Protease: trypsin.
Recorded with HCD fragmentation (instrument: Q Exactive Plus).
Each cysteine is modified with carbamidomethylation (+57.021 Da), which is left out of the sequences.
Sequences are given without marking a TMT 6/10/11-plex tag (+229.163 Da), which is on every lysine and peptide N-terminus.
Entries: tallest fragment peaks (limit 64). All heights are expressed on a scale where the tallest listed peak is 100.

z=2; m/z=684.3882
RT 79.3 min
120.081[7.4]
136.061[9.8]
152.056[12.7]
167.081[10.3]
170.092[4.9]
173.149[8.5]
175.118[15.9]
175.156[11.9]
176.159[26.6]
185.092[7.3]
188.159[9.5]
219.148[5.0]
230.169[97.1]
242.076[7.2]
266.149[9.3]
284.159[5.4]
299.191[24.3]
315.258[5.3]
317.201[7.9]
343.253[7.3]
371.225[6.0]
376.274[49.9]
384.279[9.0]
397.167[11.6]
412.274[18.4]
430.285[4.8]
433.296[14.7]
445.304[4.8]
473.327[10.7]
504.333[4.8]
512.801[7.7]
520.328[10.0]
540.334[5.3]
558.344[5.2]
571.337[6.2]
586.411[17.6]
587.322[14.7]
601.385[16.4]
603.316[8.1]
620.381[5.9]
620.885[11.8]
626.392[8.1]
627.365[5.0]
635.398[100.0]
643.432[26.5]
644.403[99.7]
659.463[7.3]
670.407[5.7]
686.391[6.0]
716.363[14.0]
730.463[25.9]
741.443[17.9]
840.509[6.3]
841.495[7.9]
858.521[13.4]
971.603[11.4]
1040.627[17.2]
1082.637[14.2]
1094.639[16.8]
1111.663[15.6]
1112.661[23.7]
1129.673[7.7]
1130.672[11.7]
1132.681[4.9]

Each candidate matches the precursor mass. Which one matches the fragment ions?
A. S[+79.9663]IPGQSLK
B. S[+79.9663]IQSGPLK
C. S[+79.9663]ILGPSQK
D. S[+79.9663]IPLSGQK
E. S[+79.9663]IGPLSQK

B. Matches among the b and y ions: 4 for A, 7 for B, 5 for C, 5 for D and 5 for E.

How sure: 99%
Peaks accounted for: 635.40 is precursor-H3PO4^2, 230.17 is tag ion, 376.27 is y1, 643.43 is y4, 730.46 is y5, 412.27 is b2-H3PO4, 586.41 is y3, 858.52 is y6, 397.17 is b1, 971.60 is y7, 841.50 is y6-NH3, 840.51 is y6-H2O, 540.33 is b3-H3PO4, 627.37 is b4-H3PO4